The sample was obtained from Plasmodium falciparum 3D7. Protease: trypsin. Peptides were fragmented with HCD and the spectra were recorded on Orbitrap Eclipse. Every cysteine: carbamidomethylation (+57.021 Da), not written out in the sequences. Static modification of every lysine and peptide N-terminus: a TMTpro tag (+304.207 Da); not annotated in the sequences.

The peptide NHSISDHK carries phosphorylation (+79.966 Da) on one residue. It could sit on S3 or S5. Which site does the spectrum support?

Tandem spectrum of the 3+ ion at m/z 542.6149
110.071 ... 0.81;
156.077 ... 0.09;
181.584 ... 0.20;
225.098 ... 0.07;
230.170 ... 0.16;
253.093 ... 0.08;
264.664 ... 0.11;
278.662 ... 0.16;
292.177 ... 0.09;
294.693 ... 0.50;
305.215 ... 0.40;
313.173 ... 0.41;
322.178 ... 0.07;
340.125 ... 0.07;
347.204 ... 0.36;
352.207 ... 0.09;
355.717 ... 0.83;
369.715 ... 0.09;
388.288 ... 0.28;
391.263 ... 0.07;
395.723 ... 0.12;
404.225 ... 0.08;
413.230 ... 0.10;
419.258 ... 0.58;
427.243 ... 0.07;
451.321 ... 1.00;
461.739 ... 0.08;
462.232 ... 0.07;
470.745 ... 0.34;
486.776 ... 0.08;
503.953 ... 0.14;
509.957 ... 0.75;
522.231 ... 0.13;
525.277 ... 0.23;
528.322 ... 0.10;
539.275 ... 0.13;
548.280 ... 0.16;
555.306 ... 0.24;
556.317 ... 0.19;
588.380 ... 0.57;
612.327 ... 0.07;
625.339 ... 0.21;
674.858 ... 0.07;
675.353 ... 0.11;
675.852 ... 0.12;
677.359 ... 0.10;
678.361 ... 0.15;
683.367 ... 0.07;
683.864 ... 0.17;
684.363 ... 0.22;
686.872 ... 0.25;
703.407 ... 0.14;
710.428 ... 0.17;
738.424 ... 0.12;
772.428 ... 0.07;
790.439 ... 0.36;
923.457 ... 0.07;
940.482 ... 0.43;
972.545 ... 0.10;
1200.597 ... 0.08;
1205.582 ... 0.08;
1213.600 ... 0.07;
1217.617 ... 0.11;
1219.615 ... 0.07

Position of the modification: S3. Written out: NHS[Phospho]ISDHK. Supporting ion data: y4++ at 395.723 and y4 at 790.439. Fit: S3, not S5.

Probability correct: 0.99
Interpreted peaks:
* 451.32 = y1
* 110.07 = Imm-H
* 509.96 = parent-H3PO4+++
* 419.26 = b1
* 588.38 = y2
* 294.69 = y2++
* 940.48 = b6-H3PO4
* 313.17 = b3-H3PO4++
* 305.22 = cleaved tag
* 790.44 = y4
* 470.75 = b6-H3PO4++
* 555.31 = y7-H3PO4++
* 625.34 = b3-H3PO4
* 556.32 = b2
* 278.66 = b2++
* 703.41 = y3
* 539.28 = b7-H3PO4++
* 395.72 = y4++
* 738.42 = b4-H3PO4
* 413.23 = b5-H3PO4++
* 528.32 = a2
* 972.55 = y6-H3PO4
* 352.21 = y3++
* 369.72 = b4-H3PO4++
* 253.09 = internal-DH
* 486.78 = y6-H3PO4++
* 391.26 = a1
* 772.43 = y4-H2O
* 225.10 = internal-DH-CO
* 340.13 = internal-SDH